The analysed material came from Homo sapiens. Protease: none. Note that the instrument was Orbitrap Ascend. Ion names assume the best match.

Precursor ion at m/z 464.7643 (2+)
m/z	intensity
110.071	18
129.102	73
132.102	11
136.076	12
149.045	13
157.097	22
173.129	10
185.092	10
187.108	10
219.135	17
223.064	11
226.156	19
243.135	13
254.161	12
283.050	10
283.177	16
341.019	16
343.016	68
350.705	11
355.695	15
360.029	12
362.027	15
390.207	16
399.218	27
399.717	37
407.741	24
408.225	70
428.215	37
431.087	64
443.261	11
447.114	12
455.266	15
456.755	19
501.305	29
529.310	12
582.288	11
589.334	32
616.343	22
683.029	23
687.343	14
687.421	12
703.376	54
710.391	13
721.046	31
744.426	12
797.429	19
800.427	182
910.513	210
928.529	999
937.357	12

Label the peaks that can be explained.
132.102 -> y1, 219.135 -> y2, 226.156 -> b2, 399.218 -> b8^2, 529.310 -> y5, 616.343 -> y6, 703.376 -> y7, 710.391 -> b7, 797.429 -> b8, 800.427 -> y8, 928.529 -> prec

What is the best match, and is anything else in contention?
{"KPSSPRGSL": 0.99}

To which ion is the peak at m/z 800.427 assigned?
The ion y8 accounts for m/z 800.427: the last 8 residues (PSSPRGSL), charge 1+.

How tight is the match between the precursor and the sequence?
That is an error of +0.3 ppm, since the calculated m/z is 464.7642.

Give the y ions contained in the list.
y1, y2, y5, y6, y7 and y8.

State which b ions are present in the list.
b2, b7 and b8.